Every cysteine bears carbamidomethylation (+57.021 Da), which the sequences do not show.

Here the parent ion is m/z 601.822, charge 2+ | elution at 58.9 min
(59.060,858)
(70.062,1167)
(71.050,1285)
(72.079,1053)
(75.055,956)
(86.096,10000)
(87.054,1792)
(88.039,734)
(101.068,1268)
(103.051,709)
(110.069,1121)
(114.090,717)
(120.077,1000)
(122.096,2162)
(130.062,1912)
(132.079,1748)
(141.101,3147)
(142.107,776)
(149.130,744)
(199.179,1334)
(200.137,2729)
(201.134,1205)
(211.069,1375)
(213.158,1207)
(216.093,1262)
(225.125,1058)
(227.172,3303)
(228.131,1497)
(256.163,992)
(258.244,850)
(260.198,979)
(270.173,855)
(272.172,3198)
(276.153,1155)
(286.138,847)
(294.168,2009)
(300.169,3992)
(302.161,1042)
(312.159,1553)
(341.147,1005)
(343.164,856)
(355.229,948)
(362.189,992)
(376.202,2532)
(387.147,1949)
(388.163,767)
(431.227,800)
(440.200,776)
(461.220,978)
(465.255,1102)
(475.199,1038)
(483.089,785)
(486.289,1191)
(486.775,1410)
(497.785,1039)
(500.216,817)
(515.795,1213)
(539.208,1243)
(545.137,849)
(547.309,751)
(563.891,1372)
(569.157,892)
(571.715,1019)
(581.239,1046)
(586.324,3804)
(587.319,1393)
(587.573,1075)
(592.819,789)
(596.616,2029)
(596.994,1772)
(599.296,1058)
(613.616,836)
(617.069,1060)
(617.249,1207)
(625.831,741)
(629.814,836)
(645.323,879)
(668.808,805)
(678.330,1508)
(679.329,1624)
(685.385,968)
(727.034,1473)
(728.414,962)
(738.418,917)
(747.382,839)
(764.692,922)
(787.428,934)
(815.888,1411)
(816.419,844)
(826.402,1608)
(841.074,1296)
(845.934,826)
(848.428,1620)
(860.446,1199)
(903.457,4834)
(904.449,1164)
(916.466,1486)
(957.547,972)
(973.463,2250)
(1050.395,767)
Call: LWSMVPQDVK
Probability correct: 90%
PTMs: none
Chemical formula: C55H87N13O15S
Bond coverage: 4 of 9
Neutral mass: 1201.629 Da
Residues whose order the peaks leave open: L1-W2, P6-K10
Annotation: 586.32 is y5+, 685.39 is y6+, 816.42 is y7+, 903.46 is y8+, 300.17 is b2+, 599.30 is b5-H2O+, 272.17 is a2+, 341.15 is internal PQD, 70.06 is imm(P), 72.08 is imm(V), 86.10 is imm(L/I), 88.04 is imm(D)

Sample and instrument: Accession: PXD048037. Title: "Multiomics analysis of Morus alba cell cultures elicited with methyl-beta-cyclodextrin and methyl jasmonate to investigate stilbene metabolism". Sample: Morus alba. The sample: material: suspension culture cells; extract: total protein, phenol extraction, tryptic digest; treatment: control (unelicited); time: 24 h. Protein cleavage by trypsin. Spectra were acquired by CID fragmentation; the instrument was 6550 iFunnel Q-TOF LC/MS.